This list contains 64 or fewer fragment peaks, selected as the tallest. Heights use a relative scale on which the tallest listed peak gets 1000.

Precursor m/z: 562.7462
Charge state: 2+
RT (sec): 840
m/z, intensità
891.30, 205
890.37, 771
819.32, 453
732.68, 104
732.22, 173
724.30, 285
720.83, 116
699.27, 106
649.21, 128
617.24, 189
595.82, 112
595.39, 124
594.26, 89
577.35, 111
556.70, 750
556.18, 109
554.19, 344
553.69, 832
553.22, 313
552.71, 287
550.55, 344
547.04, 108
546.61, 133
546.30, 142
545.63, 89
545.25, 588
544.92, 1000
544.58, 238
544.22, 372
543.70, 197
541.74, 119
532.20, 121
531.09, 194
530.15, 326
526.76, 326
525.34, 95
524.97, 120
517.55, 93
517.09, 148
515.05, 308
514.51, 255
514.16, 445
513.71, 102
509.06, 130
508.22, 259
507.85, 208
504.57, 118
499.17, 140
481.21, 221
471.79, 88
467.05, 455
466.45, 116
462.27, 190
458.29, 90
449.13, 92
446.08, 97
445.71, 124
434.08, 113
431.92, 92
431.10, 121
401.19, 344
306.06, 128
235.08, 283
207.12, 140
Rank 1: YAASDSEPER, probability 99%
Mods: none
Protein: Caskin-1 (Caskin1, Q6P9K8)
Protein positions: 888-897
Taxon: Mus musculus
Neutral mass: 1123.478 Da
Stretches of unproven order: P8-R10
Matched peaks: p-H2O++ at 553.69; y8 at 890.37; y7 at 819.32; y3 at 401.19; y4 at 530.15; b7 at 724.30; b2 at 235.08; b5 at 508.22; y9++ at 481.21; y8 isotope at 891.30; y5 at 617.24; y6 at 732.22; a2 at 207.12; b3 at 306.06; y8++ at 445.71

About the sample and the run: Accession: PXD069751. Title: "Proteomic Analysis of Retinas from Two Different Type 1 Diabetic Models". Species: Mus musculus. The sample: material: retina. Protease for the digest: trypsin. Peptides were fragmented with CID and the spectra were recorded on Orbitrap Eclipse. Fragments were measured at unit resolution, so match them within 0.5 m/z.